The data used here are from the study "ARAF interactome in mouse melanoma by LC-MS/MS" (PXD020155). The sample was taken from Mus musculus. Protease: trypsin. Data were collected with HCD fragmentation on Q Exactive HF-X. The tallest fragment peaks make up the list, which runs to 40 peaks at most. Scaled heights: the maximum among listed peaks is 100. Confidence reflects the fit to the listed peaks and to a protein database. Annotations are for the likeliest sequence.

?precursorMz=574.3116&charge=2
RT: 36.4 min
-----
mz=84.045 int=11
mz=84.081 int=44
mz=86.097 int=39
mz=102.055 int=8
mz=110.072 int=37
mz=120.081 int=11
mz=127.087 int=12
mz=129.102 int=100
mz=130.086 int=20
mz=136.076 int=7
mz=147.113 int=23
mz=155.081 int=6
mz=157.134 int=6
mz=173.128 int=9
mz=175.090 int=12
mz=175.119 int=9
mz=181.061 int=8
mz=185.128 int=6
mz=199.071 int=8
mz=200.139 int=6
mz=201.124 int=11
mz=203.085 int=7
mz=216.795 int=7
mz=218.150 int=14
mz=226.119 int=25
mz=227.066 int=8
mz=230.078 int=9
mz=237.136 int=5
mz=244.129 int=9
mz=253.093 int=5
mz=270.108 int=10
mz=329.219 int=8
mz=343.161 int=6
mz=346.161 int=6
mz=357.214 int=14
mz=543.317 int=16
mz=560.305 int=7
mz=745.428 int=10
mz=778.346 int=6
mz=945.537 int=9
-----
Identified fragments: {"175.119": "y1", "745.428": "y6", "945.537": "y8", "203.085": "b2", "175.090": "a2", "84.045": "E-H2O immonium", "84.081": "K-NH3 immonium", "86.097": "L/I immonium", "102.055": "E immonium"}
Proposed peptides: {"AMSLEEAKIR": "90%"}
Mods: none
Formula: C48H86N14O16S
Theoretical neutral mass: 1146.6067 Da
Measured neutral mass: 1146.609 Da
Order taken from the database: A1-M2, S3-L4, E5-I9